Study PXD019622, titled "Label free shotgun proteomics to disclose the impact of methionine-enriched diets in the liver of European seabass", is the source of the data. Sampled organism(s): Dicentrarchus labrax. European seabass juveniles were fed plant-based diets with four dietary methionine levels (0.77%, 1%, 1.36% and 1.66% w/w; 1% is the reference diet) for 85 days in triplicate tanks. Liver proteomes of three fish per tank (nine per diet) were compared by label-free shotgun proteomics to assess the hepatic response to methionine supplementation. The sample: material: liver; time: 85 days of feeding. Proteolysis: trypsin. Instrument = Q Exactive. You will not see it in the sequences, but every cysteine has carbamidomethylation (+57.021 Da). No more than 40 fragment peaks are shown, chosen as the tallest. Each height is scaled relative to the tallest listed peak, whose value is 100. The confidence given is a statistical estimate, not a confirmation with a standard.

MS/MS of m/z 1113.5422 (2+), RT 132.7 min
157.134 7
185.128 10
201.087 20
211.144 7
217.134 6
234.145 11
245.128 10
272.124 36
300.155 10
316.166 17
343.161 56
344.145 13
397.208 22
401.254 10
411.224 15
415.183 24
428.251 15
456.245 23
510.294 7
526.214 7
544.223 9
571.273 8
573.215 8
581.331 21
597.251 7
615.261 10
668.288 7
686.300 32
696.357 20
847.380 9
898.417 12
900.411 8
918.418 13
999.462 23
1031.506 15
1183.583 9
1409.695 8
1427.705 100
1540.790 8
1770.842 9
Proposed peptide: AAEAIDDIPFAITSDDAIYSK
Confidence: 99%
Modified residues: none
Formula: C99H152N22O36
Monoisotopic mass: 2225.0740 Da
Mass error: -1.8 ppm
Matched intensity: 83%
Precursor neutral mass: 2225.070 Da
Annotated peaks:
mz,ion
157.13,int AI-CO
185.13,int AI
201.09,int AE
211.14,int IP
217.13,int PF-CO
234.15,y2
245.13,int PF
272.12,b3
300.16,int AID
316.17,int PFA
343.16,b4
344.15,int IDD
397.21,y3
415.18,int AIDD
428.25,a5
456.25,b5
510.29,y4
571.27,b6
581.33,y5
668.29,b7-H2O
686.30,b7
696.36,y6
898.42,y8
999.46,y9
1183.58,y11
1409.70,y13-H2O
1427.71,y13
1540.79,y14
1770.84,y16